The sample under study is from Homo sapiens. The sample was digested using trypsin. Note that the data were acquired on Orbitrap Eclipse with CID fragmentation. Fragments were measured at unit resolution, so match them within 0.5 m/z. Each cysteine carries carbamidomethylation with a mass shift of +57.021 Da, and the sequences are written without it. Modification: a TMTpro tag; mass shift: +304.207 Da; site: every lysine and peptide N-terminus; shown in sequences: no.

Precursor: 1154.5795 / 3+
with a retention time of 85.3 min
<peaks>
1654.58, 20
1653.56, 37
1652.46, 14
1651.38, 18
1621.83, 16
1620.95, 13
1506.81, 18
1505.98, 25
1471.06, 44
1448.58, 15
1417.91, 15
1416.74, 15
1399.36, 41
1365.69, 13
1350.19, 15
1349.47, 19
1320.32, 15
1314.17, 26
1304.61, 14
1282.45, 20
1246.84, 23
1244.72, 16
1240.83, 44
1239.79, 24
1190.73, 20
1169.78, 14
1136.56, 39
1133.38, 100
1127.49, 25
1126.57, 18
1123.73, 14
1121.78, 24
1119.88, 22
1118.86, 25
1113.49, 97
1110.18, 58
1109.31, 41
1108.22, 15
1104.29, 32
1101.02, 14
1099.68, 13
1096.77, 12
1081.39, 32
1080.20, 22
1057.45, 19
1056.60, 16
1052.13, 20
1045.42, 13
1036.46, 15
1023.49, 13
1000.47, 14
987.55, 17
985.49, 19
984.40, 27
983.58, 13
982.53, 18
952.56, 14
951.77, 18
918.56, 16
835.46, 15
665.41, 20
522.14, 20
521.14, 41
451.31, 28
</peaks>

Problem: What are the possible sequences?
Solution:
1) EEEYEPEKMEAEDYVM(ox)AVVDK, 99%

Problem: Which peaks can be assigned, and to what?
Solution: {"451.31": "y1", "665.41": "y3", "835.46": "y5", "951.77": "b10++", "982.53": "y6", "983.58": "y6 isotope", "984.40": "b5", "985.49": "b5 isotope", "987.55": "b11++", "1052.13": "b12++", "1081.39": "b6 or y7", "1109.31": "b13++", "1126.57": "y14++", "1239.79": "y16++", "1240.83": "b15++", "1244.72": "y8", "1304.61": "y17++", "1314.17": "b16++", "1349.47": "b17++", "1399.36": "b18++", "1448.58": "b19++"}